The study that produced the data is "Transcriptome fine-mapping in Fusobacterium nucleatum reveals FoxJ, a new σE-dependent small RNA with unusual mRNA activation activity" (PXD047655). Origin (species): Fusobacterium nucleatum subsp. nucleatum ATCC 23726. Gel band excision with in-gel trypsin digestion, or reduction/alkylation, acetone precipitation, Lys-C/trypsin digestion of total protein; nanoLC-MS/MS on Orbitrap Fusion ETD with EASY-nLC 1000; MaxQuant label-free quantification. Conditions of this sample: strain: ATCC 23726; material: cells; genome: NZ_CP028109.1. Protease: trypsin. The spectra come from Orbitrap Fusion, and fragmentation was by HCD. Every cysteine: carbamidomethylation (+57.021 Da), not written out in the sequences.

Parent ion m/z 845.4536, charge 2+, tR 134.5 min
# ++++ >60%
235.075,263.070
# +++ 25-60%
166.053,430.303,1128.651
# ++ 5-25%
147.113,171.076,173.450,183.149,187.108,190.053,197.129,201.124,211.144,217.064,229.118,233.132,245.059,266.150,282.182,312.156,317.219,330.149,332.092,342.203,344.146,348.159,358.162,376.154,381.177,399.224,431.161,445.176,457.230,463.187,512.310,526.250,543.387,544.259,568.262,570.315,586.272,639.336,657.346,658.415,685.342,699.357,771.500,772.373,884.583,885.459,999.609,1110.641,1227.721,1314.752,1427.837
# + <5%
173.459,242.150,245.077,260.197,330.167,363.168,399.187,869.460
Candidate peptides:
#1 N[Deamidated]M[Oxidation]LSVEDILDILGIK, probability 0.99
PTMs: deamidation on N1 and oxidation on M2; Theoretical neutral mass: 1688.8906 Da; Mass error: +1.2 ppm; Explained intensity: 65%; Bond coverage: 13 of 14; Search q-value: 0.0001; Protein: Septum site-determining protein MinD (minD, D5RC51); Residues: 184-198; Protein's organism: Fusobacterium nucleatum; Measured neutral mass: 1688.893 Da; Stretches of unproven order: N1-M2
Matched peaks:
* 147.113 = y1
* 260.197 = y2
* 317.219 = y3
* 430.303 = y4
* 543.387 = y5
* 658.415 = y6
* 771.500 = y7
* 884.583 = y8
* 999.609 = y9
* 1128.651 = y10
* 1227.721 = y11
* 1314.752 = y12
* 1427.837 = y13
* 263.070 = b2
* 376.154 = b3
* 463.187 = b4
* 1110.641 = y10-H2O
* 245.059 = b2-H2O
* 312.156 = b3-CH4SO
* 399.187 = b4-CH4SO
* 445.176 = b4-H2O
* 235.075 = a2
* 348.159 = a3
* 187.108 = int(SV)
* 201.124 = int(LS)
* 229.118 = int(VE)
* 245.077 = int(ED)
* 342.203 = int(DIL)
* 344.146 = int(VED)
* 358.162 = int(EDI)
* 399.224 = int(DILG)
* 457.230 = int(VEDI)